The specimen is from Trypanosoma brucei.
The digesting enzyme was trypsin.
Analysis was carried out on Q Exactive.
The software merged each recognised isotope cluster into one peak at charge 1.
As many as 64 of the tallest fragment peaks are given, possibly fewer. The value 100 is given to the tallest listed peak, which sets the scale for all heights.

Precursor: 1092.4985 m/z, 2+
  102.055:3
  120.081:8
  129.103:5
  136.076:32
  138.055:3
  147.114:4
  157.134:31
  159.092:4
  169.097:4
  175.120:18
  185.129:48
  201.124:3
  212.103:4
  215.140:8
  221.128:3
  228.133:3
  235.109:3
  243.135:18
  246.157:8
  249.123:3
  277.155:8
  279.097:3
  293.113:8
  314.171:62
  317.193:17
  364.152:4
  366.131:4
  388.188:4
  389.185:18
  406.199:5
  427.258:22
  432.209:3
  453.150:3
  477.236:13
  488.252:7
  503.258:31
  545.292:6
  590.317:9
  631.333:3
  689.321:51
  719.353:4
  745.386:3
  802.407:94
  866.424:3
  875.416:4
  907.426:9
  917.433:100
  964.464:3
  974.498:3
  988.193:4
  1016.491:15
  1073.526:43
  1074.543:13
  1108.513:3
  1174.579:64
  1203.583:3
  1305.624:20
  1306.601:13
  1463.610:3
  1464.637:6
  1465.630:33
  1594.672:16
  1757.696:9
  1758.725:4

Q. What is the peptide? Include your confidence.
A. ALELYEC(+57.02)MTGVDLGEGEAAR (confident)

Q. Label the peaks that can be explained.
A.
102.055 immonium E
136.076 immonium Y
157.134 a2+
175.120 y1+
185.129 b2+
215.140 int. LE-CO
243.135 int. LE
246.157 y2+
277.155 int. LY
293.113 int. YE
314.171 b3+
317.193 y3+
388.188 int. ELY-H2O
389.185 int. MTGV
406.199 int. ELY
427.258 b4+
503.258 y5+
590.317 b5+
689.321 y7+
719.353 b6+
802.407 y8+
917.433 y9+
1016.491 y10+
1073.526 y11+
1174.579 y12+
1305.624 y13+
1465.630 y14+
1594.672 y15+

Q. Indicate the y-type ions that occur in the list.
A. y1, y2, y3, y5, y7, y8, y9, y10, y11, y12, y13, y14 and y15.